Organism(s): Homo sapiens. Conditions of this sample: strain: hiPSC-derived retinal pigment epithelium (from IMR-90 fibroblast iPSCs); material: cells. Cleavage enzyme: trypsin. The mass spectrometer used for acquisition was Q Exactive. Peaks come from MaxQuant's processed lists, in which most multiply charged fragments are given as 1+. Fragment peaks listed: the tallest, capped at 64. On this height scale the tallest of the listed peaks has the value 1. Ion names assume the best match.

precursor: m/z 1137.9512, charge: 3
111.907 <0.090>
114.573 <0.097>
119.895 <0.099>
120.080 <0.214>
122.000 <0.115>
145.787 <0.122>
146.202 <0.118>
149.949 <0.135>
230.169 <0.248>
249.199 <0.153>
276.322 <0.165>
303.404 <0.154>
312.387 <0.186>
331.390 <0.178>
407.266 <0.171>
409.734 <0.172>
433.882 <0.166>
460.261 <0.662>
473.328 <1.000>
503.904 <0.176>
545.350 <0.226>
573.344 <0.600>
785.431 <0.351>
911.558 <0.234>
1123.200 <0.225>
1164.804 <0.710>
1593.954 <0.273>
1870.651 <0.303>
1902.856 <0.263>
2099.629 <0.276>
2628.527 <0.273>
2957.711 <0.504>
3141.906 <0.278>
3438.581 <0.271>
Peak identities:
y2 473.328
y8 1164.804
y12 1593.954
b2 460.261
b3 573.344
b5 785.431
a3 545.350
Imm-F 120.080
cleaved tag 230.169
Sequences that fit: {"[+229.1629]-ETLPDSGFSANIEDINEADLVRPLLPK[+229.1629]": "60%", "something else": "40%"}
Measured neutral mass: 3410.832 Da